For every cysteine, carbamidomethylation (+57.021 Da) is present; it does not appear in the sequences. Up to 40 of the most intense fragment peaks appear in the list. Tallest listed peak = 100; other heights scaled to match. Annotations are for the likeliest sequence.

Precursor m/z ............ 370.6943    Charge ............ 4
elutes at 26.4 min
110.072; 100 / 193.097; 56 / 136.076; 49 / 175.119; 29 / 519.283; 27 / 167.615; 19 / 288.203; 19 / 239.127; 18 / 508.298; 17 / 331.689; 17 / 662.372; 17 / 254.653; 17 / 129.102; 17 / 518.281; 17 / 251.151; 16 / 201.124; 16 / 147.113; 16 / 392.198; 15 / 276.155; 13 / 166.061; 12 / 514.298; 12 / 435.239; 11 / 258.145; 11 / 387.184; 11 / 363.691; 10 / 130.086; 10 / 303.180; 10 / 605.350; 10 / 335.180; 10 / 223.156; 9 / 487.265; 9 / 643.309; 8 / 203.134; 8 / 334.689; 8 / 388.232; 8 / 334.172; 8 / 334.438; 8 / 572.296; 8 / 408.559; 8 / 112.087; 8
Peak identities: y1 175.12 | y2 288.20 | y3 435.24 | y4 572.30 | y5^2 335.18 | y6^2 363.69 | y4-CH4SO 508.30 | y5-CH4SO 605.35 | y5-CH4SO^2 303.18 | y6-CH4SO 662.37 | y6-CH4SO^2 331.69 | b4-NH3^2 239.13 | imm. H 110.07 | imm. R-NH3 112.09
Best hit: KLHDM[Oxidation]LGPHM[Oxidation]LR, 0.99
Modified residues: oxidation on M5 and oxidation on M10; Elemental formula: C63H106N20O17S2; Calculated mass: 1478.7486 Da; Precursor mass error: -0.4 ppm; Share of listed intensity explained: 41%; From protein: Chromodomain-helicase-DNA-binding protein 4 (CHD4, Q14839); Residues: 945-956; Organism: Homo sapiens; Precursor neutral mass: 1478.748 Da; Residues whose order the peaks leave open: K1-L6

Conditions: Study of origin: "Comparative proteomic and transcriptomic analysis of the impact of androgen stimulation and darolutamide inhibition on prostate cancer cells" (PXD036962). The sample was prepared from Homo sapiens. Experimental condition: strain: VCaP; material: prostate cancer cell line. For digestion, trypsin was used. The measurements used Q Exactive Plus as the mass spectrometer and HCD for fragmentation.